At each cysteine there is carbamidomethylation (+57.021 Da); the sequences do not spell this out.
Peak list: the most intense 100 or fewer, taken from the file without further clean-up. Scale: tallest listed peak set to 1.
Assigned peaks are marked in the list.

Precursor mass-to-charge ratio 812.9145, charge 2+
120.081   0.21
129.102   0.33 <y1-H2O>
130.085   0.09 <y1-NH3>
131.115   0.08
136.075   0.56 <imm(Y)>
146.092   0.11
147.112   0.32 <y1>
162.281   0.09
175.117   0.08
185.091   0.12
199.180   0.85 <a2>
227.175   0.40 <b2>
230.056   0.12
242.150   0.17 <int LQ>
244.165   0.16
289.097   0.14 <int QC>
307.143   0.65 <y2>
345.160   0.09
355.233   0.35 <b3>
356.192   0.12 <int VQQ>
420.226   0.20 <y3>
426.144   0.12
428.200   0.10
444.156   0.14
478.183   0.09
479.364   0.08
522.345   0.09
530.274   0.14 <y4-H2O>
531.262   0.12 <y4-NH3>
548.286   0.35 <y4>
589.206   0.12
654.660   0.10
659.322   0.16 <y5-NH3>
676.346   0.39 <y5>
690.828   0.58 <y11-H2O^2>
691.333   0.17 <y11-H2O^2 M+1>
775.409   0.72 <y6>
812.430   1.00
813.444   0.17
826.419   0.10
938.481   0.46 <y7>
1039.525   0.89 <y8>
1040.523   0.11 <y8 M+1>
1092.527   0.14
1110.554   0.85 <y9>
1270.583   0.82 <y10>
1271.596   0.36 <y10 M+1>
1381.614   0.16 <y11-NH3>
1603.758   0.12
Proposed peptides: {"LLQCATYVQQLCK": "secure, 99%"}
Modifications: only the fixed ones
Formula: C70H117N19O21S2
Precursor mass error: +1.9 ppm
Bonds covered: 11 of 12
Protein's organism: Toxoplasma gondii
Measured neutral mass: 1623.814 Da
Residues whose order the peaks leave open: none

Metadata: The sample analysed here came from Toxoplasma gondii GT1. Proteolysis: trypsin. Data acquired on Q Exactive Plus.